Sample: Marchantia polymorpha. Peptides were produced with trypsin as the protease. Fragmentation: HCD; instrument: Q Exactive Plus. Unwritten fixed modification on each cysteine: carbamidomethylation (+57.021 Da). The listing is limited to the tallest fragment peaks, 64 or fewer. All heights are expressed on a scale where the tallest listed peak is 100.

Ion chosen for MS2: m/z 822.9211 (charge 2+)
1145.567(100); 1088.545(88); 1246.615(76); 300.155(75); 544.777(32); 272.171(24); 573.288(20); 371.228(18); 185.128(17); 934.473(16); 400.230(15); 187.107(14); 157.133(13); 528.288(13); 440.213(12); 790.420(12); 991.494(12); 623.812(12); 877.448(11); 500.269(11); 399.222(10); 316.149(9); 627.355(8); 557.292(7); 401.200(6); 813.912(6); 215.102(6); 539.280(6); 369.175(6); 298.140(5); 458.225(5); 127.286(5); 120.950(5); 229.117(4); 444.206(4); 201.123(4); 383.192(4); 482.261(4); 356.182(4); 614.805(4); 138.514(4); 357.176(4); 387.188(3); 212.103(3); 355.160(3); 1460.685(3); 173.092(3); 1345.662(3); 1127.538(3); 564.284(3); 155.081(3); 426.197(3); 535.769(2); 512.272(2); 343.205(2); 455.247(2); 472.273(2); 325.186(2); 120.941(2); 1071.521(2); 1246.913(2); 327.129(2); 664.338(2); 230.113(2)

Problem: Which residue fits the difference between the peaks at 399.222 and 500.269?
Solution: The gap is 101.047, which matches threonine (T), residue mass 101.048.

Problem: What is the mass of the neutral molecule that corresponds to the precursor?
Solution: First m/z − 1.00728, then × 2: 1643.828 Da.

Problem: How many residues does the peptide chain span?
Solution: 17 residues in total.

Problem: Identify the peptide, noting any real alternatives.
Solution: ALDVTGPGGSYVQGAPR
Conf.: near certain

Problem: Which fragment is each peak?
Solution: 155.081 -> internal GP, 157.133 -> a2, 185.128 -> b2, 187.107 -> internal DV-CO, 201.123 -> internal VT, 212.103 -> internal GPG, 215.102 -> internal DV, 229.117 -> internal LD, 272.171 -> y2, 298.140 -> internal DVT-H2O, 300.155 -> b3, 316.149 -> internal DVT, 343.205 -> y3, 371.228 -> a4, 399.222 -> b4, 400.230 -> y4, 472.273 -> a5, 482.261 -> b5-H2O, 500.269 -> b5, 528.288 -> y5, 535.769 -> y11-H2O(2+), 539.280 -> b6-H2O, 544.777 -> y11(2+), 557.292 -> b6, 564.284 -> y12-H2O(2+), 573.288 -> y12(2+), 614.805 -> y13-H2O(2+), 623.812 -> y13(2+), 627.355 -> y6, 664.338 -> y14-H2O(2+), 790.420 -> y7, 813.912 -> parent-H2O(2+), 877.448 -> y8, 934.473 -> y9, 991.494 -> y10, 1071.521 -> y11-NH3, 1088.545 -> y11, 1145.567 -> y12, 1246.615 -> y13